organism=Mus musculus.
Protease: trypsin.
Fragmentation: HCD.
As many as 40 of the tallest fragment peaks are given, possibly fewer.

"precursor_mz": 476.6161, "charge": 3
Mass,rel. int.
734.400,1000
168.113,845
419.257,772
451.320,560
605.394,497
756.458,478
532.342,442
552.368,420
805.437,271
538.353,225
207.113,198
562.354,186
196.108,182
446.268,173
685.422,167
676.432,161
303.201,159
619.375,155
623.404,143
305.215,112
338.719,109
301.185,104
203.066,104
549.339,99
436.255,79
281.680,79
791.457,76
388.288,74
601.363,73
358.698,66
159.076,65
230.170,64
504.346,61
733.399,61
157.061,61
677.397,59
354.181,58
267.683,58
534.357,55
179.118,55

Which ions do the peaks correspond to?
451.32: y1 +K(+304.21), 552.37: y2 +T, 623.40: y3 +A, 419.26: b1 +(+304.21)-N, 532.34: b2 +L, 619.38: b3 +S, 734.40: b4 +D, 805.44: b5 +A, 534.36: y2-H2O, 267.68: y2-H2O++, 605.39: y3-H2O, 303.20: y3-H2O++, 676.43: y4-H2O, 338.72: y4-H2O++, 791.46: y5-H2O, 601.36: b3-H2O, 504.35: a2, 203.07: int SD, 305.22: whole tag

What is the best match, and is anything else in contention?
(+304.21)-NLSDAATK(+304.21) (99%)

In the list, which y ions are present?
y1, y2 and y3.

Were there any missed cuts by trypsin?
No, none.

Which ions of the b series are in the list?
b1, b2, b3, b4 and b5.